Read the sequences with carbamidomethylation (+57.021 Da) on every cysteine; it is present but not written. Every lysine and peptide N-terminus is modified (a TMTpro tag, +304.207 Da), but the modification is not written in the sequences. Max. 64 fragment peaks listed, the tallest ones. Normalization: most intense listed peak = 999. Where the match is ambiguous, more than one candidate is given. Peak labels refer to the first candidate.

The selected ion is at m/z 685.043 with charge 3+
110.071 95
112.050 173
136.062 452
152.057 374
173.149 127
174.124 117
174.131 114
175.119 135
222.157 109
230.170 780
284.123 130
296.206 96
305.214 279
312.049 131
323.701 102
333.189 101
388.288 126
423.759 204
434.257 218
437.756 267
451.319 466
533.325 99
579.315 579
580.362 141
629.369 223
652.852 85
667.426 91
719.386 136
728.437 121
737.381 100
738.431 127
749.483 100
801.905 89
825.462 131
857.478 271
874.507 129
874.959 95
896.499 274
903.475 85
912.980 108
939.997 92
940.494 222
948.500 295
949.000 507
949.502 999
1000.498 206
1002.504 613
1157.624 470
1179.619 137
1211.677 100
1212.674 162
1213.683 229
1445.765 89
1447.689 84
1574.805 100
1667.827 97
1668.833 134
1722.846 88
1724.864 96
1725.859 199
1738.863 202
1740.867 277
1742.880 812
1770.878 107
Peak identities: 451.319 y1 +K; 580.362 y2 +E; 738.431 y4 +GT; 825.462 y5 +S; 896.499 y6 +A; 1179.619 y9 +PAD; 323.701 b4 2+; 874.507 b6 +VE; 437.756 b6 2+; 1157.624 b9 +PAD; 579.315 b9 2+; 737.381 b13 2+; 801.905 b14 2+ +E; 629.369 b4-NH3; 728.437 b5-NH3; 857.478 b6-NH3; 284.123 PAD internal; 305.214 intact tag
Putative peptide: GGARVEPADASGTEK - confident, 99%
Monoisotopic mass: 2052.1097 Da; Intensity explained: 29%; Bond coverage: 7 of 14; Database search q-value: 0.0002; Measured neutral mass: 2052.107 Da

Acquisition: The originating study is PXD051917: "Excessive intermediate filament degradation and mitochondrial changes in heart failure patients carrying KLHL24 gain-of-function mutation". Organism(s): Homo sapiens. Proteins were cut into peptides with trypsin. Acquired on Orbitrap Exploris 480 with HCD.